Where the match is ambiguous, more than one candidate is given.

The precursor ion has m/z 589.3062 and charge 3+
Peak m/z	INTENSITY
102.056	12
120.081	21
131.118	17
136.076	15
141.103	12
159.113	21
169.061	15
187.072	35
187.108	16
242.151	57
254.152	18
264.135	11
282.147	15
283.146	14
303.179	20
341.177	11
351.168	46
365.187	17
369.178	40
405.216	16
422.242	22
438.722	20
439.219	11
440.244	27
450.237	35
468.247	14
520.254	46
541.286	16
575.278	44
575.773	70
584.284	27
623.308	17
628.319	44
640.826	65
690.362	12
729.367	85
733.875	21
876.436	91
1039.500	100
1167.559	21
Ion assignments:
a1+ 102.056
imm F 120.081
imm Y 136.076
int. SV-CO 159.113
b2-H2O+ 169.061
b2+ 187.072
int. SV 187.108
int. LQ 242.151
b3-H2O+ 282.147
y3+ 303.179
y7++ 365.187
b4-H2O+ 369.178
int. LQY 405.216
y8++ 438.722
b5-H2O+ 468.247
y9++ 520.254
y5+ 541.286
y10-H2O++ 575.278
y10-NH3++ 575.773
y10++ 584.284
y6+ 628.319
y11++ 640.826
y12++ 690.362
y7+ 729.367
y13++ 733.875
y8+ 876.436
y9+ 1039.500
y10+ 1167.559
Peptide call: EGLSVLQYFTSTHGAR - 0.99
Mods: none; Calculated monoisotopic mass: 1764.8795 Da; Share of listed intensity explained: 80%; Source protein: DNA-directed RNA polymerase subunit beta' (rpoC, Q727C6); Location: 760-775; Measured neutral mass: 1764.897 Da; Order not shown by the fragments: E1-G2, T12-H13, G14-R16

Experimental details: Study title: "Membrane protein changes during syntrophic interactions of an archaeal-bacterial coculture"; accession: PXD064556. The study's record names Nitratidesulfovibrio vulgaris str. Hildenborough and Methanococcus maripaludis S2. Sample conditions: material: whole cells; medium: CCMA medium, anaerobic, 37 °C; time: stationary phase. Enzymatic digestion was performed using trypsin. The measurements used Orbitrap Exploris 480 as the mass spectrometer and HCD for fragmentation.